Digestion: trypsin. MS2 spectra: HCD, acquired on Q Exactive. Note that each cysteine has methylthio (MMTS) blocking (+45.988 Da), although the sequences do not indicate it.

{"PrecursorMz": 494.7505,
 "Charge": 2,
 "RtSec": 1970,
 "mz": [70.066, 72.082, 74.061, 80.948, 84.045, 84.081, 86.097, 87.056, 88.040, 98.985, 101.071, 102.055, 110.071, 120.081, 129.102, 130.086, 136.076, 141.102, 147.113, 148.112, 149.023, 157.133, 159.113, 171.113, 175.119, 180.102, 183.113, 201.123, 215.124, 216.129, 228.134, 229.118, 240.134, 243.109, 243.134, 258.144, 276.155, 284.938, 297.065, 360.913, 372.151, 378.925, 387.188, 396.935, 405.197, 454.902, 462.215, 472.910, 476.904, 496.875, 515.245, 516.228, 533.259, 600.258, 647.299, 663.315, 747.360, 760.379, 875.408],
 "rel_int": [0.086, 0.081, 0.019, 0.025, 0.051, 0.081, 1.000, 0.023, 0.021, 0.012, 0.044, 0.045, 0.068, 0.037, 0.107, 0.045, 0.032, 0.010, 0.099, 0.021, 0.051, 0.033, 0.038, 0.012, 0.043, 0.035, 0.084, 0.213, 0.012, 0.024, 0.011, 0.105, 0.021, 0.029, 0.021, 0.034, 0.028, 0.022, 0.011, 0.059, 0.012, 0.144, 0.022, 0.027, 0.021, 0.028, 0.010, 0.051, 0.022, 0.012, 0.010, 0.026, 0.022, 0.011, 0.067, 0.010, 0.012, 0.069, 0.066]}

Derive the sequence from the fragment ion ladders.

Taking the precursor at m/z 494.7505 with its charge of 2+, we get a neutral mass of 987.486 Da.

y ladder, read from the C-terminal end, beginning with water plus a proton (19.018):
y1 147.113: +128.095 = K
y2 276.155: +129.042 = E
y3 405.197: +129.042 = E
y4 533.259: +128.062 = Q
y5 647.299: +114.040 = N
y6 760.379: +113.080 = L/I
y7 875.408: +115.029 = D
Step from the last y ion to MH+: 113.09 = L/I

Assigned peptide LDLNQEEK, theoretical mass 987.487 Da. These steps cannot tell L from I.

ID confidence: very high, 99%
What each peak is:
84.045  imm(E-H2O)
84.081  imm(K-NH3)
86.097  imm(L/I)
87.056  imm(N)
88.040  imm(D)
101.071  imm(Q)
102.055  imm(E)
129.102  y1-H2O
130.086  y1-NH3
147.113  y1
201.123  a2
228.134  internal LN
229.118  b2
243.109  internal NQ
258.144  y2-H2O
276.155  y2
372.151  internal NQE
387.188  y3-H2O
405.197  y3
515.245  y4-H2O
516.228  y4-NH3
533.259  y4
647.299  y5
760.379  y6
875.408  y7